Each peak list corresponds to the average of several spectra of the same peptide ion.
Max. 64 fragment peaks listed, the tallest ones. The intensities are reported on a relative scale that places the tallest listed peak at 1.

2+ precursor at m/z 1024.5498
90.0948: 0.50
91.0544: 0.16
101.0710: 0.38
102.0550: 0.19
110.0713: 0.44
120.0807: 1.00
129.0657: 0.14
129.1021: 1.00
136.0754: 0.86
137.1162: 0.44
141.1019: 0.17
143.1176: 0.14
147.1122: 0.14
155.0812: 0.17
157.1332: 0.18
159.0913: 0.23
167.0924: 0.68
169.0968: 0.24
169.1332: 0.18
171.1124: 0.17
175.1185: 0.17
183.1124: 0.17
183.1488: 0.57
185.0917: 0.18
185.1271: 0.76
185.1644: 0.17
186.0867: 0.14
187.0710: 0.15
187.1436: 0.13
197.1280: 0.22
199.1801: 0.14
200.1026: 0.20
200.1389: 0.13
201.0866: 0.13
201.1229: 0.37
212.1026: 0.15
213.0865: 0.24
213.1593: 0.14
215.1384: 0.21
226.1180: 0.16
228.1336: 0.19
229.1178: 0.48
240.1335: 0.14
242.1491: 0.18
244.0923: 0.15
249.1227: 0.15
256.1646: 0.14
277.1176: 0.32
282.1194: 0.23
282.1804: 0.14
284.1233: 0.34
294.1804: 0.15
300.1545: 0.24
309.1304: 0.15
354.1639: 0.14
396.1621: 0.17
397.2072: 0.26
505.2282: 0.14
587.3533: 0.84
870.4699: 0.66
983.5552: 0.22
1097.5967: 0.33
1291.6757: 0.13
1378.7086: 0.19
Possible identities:
* ADLPLLSH[Carbamidomethyl]NLPADFAALR[Carbamidomethyl]	50%
* NALRYSHTKIEVGFAVDK	10%
* ADLPLLSHNLPAD[Carbamidomethyl]FAALR[Carbamidomethyl]	5%
Labelled peaks for the leading candidate:
* 110.07 = imm(H)
* 120.08 = imm(F)
* 187.07 = b2
* 300.15 = b3
* 397.21 = b4

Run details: The origin of the sample is Escherichia coli. MS/MS fragmentation: HCD.